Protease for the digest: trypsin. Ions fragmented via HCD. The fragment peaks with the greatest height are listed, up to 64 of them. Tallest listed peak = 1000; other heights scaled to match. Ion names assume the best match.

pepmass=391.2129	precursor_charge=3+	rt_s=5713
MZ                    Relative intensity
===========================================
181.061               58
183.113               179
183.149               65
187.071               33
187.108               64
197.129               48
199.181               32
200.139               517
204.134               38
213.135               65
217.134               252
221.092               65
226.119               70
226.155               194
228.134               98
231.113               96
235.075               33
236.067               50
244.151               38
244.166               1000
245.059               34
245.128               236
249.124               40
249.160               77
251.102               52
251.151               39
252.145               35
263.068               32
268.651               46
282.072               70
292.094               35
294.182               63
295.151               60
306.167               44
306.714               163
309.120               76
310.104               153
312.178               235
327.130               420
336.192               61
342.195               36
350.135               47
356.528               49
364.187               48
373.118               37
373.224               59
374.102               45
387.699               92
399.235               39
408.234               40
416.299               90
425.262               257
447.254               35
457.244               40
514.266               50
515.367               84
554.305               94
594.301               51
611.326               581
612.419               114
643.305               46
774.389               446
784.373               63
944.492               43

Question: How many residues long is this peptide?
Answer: Number of residues: 10.

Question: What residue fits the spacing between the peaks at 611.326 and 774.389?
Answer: The gap amounts to 163.063; the matching residue is tyrosine (Y) at residue mass 163.063.

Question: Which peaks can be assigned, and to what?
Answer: 312.178 (y2 +HR), 425.262 (y3 +L), 213.135 (y3++), 554.305 (y4 +E), 611.326 (y5 +G), 306.167 (y5++), 774.389 (y6 +Y), 387.699 (y6++), 944.492 (y8 +GL), 228.134 (b2 +NL), 295.151 (y2-NH3), 408.234 (y3-NH3), 268.651 (y4-H2O++), 594.301 (y5-NH3), 200.139 (a2), 350.135 (int(YGE))

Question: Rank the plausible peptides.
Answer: NLGLYGELHR
Confidence: 99%
Competing matches: none found

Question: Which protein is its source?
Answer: Glycosyl transferase (CT0362, Q8KFG4), residues 163 to 172.

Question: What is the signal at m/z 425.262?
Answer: The peak at m/z 425.262 belongs to y3, i.e. the last 3 residues (LHR), charge 1+.